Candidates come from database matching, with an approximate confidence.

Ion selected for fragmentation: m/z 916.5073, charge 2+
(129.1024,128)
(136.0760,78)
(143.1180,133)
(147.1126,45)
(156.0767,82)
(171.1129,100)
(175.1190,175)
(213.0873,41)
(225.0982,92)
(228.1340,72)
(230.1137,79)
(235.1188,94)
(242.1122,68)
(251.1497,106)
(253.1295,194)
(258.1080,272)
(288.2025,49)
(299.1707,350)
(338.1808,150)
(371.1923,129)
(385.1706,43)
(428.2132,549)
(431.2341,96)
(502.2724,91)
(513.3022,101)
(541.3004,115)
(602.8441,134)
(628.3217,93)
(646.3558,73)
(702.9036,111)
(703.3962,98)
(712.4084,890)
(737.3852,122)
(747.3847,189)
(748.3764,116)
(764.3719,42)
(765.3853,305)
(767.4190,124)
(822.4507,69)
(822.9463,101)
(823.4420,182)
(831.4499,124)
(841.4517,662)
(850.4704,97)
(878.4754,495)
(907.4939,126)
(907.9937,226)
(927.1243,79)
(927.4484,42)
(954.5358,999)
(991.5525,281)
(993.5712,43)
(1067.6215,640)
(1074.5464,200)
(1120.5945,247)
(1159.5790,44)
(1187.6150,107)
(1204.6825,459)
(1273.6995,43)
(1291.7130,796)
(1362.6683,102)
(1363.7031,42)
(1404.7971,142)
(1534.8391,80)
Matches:
1. AVQEISHLIEPLANAAR (prob. 0.99)
Modifications: none
Intensity explained: 83%
Cleavages seen: 12 of 16
From protein: Talin-1 (TLN1, Q9Y490)
Location: 1705-1721
Organism: Homo sapiens
Residues whose order the peaks leave open: A1-V2, P11-L12, N14-A16
Ion assignments:
* 143.1180 = a2
* 171.1129 = b2
* 175.1190 = y1
* 225.0982 = internal SH
* 228.1340 = internal VQ
* 230.1137 = internal QE-CO
* 251.1497 = internal HL
* 258.1080 = internal QE
* 299.1707 = b3
* 338.1808 = internal ISH
* 371.1923 = internal QEI
* 428.2132 = b4
* 431.2341 = y4
* 502.2724 = y5
* 513.3022 = a5
* 541.3004 = b5
* 602.8441 = y11^2
* 628.3217 = b6
* 646.3558 = y12^2
* 702.9036 = y13^2
* 712.4084 = y7
* 747.3847 = b7-H2O
* 765.3853 = b7
* 767.4190 = y14^2
* 822.4507 = y15-H2O^2
* 822.9463 = y15-NH3^2
* 823.4420 = y8-H2O
* 831.4499 = y15^2
* 841.4517 = y8
* 878.4754 = b8
* 907.4939 = p-H2O^2
* 907.9937 = p-NH3^2
* 954.5358 = y9
* 991.5525 = b9
* 1067.6215 = y10
* 1120.5945 = b10
* 1204.6825 = y11
* 1273.6995 = y12-H2O
* 1291.7130 = y12
* 1404.7971 = y13

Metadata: Sample origin: Homo sapiens. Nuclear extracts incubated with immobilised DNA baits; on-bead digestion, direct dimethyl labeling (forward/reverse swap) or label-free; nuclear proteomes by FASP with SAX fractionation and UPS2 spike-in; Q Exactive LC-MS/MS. The method of fragmentation was HCD.